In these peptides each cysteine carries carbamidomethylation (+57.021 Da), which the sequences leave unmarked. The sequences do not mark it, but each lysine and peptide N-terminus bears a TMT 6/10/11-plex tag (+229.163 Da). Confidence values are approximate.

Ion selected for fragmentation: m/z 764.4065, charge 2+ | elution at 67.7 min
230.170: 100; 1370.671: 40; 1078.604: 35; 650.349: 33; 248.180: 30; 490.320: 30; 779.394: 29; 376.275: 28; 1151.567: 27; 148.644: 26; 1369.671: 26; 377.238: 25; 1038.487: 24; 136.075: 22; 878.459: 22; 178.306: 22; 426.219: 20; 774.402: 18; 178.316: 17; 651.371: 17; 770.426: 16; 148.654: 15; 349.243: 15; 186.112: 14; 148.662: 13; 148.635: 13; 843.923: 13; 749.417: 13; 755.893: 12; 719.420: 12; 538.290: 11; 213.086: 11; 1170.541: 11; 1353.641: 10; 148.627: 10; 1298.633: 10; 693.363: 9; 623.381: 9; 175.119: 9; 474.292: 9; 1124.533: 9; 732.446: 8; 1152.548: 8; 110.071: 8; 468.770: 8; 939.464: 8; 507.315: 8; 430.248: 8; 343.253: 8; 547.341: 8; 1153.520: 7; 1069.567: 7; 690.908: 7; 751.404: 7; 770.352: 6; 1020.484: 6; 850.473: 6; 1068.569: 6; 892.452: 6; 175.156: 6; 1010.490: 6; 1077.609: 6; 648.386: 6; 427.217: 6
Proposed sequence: FICEVCNK (confidence 50%); FLCEVCNK (confidence 50%)
The sequence fits with Ile and with Leu.
Neutral mass: 1526.798 Da
Peaks accounted for (first sequence): 230.17: whole tag, 650.35: b3, 490.32: b2, 779.39: b4, 376.28: y1, 1151.57: y7, 377.24: b1, 1038.49: b6, 878.46: b5, 349.24: a1, 749.42: y4, 755.89: precursor-17^2, 1124.53: a7, 1152.55: b7, 1020.48: b6-18, 1010.49: a6

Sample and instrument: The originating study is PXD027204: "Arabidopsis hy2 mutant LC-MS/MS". Biological source: Arabidopsis thaliana. Sample details: strain: Col-4; material: seedlings; genotype: wild type; medium: half-strength Murashige and Skoog, 1% sucrose, agar; fraction: 5. enzyme=trypsin. Mass spectrometer: Orbitrap Fusion Lumos. Fragmentation method: HCD.